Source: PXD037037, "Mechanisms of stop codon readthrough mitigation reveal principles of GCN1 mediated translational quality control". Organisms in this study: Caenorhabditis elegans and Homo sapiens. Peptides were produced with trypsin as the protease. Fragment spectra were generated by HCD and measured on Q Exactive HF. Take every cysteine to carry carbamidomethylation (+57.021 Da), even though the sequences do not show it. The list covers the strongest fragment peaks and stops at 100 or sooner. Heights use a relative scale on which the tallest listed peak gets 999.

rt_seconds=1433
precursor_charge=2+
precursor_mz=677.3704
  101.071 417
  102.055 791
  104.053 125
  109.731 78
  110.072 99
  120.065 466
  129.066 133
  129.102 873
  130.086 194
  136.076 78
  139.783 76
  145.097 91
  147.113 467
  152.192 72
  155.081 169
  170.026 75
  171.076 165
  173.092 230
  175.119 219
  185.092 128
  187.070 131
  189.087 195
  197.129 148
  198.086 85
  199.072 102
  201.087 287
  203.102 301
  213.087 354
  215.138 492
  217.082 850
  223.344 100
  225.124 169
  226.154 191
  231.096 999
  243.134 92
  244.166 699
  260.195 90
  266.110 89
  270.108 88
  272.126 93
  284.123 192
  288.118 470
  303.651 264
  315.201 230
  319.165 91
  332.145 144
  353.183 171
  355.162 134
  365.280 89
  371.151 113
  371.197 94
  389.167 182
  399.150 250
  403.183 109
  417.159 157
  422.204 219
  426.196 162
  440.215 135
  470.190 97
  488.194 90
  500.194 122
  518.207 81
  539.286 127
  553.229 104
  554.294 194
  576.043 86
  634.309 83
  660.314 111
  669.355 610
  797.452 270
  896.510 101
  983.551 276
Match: ELQSVKPQEAPK (confidence 0.99)
Modifications: none; Monoisotopic mass: 1352.7300 Da; Explained intensity: 43%; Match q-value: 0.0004
What each peak is:
101.07  immonium Q
102.06  a1
129.10  y1-H2O
130.09  y1-NH3
147.11  y1
215.14  a2
225.12  b2-H2O
226.15  y2-H2O
243.13  b2
244.17  y2
315.20  y3
353.18  b3-H2O
355.16  int(PQE)
371.20  b3
426.20  int(PQEA)
440.22  b4-H2O
539.29  b5-H2O
554.29  y5-H2O
669.36  y6
797.45  y7
896.51  y8
983.55  y9